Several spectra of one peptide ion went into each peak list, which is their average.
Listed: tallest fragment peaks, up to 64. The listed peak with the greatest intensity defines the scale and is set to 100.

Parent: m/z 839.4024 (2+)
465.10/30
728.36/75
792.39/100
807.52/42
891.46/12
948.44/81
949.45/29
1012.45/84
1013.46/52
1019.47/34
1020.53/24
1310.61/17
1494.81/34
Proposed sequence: VGFGSM[+15.9949]AGYGIQSM[+15.9949]LK
Match confidence: 60%
Fragment assignments:
- 792.39: y7
- 1012.45: y9
- 1013.46: y9 iso1

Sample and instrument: Taxon: Zea mays. Peptide fragmentation: HCD. Fragment masses are of low resolution, good to about 0.5 m/z.